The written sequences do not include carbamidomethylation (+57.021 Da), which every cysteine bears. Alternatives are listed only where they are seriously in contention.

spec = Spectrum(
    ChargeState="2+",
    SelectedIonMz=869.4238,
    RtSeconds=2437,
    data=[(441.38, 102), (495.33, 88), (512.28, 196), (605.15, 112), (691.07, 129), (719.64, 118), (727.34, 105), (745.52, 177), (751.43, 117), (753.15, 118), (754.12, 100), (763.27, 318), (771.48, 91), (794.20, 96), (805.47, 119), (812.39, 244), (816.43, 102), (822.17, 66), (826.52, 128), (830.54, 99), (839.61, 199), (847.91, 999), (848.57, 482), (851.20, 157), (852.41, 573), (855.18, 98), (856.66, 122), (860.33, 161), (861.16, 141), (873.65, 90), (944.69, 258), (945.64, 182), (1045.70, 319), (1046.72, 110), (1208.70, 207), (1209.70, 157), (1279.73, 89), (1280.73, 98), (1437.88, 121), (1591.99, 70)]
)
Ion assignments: {"441.38": "b5-H2O", "512.28": "b6-H2O", "605.15": "y10 2+", "691.07": "y12 2+", "719.64": "y13 2+", "763.27": "y14 2+", "856.66": "y7-NH3", "860.33": "prec-H2O 2+", "873.65": "y7", "944.69": "y8", "945.64": "y8 13C", "1045.70": "y9", "1046.72": "y9 13C", "1208.70": "y10", "1209.70": "y10 13C", "1279.73": "y11", "1437.88": "y13", "1591.99": "b15"}
Proposed peptides:
1. [+43.0058]-AVSGTAYTAPRNETEK: 85%
Molecular formula: C72H116N22O28; Precursor error: +0.1 ppm; Cleavages seen: 9 of 15; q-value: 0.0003; Source protein: Surfactin synthase subunit 1 (srfAA, P27206); Taxon: Bacillus subtilis; Precursor neutral mass: 1736.833 Da; Residues whose order the peaks leave open: A1-V2, P10-E15

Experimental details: Material from Bacillus subtilis subsp. subtilis str. 168 was analysed. Experimental condition: strain: 168 trp+; material: cells; extract: Lys-C digest; method: LTQ Orbitrap Elite, CID. Fragmentation method: CID. Expect fragment mass errors of up to 0.5 m/z.